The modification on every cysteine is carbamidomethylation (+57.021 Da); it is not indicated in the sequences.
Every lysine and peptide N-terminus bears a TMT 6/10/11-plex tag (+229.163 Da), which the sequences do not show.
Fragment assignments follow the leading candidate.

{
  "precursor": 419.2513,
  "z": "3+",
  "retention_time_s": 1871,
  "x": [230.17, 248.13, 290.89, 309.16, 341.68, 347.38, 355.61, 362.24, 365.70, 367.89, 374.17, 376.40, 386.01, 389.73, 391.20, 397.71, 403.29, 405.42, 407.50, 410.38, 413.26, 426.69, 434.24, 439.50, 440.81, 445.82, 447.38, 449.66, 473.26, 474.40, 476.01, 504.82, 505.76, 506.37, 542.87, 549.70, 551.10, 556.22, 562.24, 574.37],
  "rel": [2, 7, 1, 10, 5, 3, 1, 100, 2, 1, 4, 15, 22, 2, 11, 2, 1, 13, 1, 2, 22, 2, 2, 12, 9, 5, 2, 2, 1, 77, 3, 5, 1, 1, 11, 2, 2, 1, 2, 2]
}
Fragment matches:
y2: 504.82
b3: 542.87
b5^2+: 376.40
y2 M+1: 505.76
Proposed sequence: EALAHEK, probability 0.90
Intensity explained: 9% | Cleavages seen: 2 of 6 | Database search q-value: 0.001 | Protein: C-Maf-inducing protein (Cmip, Q9D486) | Species: Mus musculus

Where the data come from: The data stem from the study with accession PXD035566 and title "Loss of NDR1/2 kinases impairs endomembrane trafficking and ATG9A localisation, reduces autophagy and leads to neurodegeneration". Source species: Mus musculus. Sample details: strain: C57BL/6J background; material: hippocampus; time: postnatal day 20; extract: total proteome (phospho-enrichment flow-through), high-pH reversed-phase fraction; tmt mix: 5 control and 5 Ndr1/2 double knockout hippocampi; fraction: high-pH fraction 4. Cleavage enzyme: trypsin. Acquisition details: instrument Orbitrap Eclipse, fragmentation CID. Fragment m/z values are accurate only to about 0.5.